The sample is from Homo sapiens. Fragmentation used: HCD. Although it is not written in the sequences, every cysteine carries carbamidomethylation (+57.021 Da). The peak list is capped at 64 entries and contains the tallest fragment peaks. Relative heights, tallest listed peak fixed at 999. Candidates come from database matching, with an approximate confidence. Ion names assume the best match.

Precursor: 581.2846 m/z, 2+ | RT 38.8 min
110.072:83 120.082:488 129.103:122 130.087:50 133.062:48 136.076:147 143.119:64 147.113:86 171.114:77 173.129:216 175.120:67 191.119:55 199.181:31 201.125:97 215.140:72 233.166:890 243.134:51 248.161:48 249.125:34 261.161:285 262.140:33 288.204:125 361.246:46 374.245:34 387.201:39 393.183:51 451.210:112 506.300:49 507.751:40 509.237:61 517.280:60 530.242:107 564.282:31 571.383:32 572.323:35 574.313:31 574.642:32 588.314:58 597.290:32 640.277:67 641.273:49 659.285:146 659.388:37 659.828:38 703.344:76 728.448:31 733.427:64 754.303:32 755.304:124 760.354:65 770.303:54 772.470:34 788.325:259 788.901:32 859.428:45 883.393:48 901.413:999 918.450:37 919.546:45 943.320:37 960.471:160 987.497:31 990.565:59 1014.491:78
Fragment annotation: 147.113 -> y1 +K, 262.140 -> y2 +D, 393.183 -> y3 +M, 530.242 -> y4 +H, 659.285 -> y5 +E, 788.325 -> y6 +E, 901.413 -> y7 +L, 451.210 -> y7^2, 1014.491 -> y8 +I, 507.751 -> y8^2, 261.161 -> b2 +FI, 374.245 -> b3 +L, 129.103 -> y1-H2O, 130.087 -> y1-NH3, 641.273 -> y5-H2O, 883.393 -> y7-H2O, 233.166 -> a2, 215.140 -> int(LE-CO), 243.134 -> int(LE), 509.237 -> int(LEEH), 110.072 -> imm. H, 120.082 -> imm. F
What it could be:
1) FILEEHMDK | 0.99
Mods: none
Precursor mass error: +0.9 ppm
Protein match: 3-hydroxyisobutyryl-CoA hydrolase, mitochondrial (HIBCH, Q6NVY1)
Protein positions: 259-267
Stretches of unproven order: none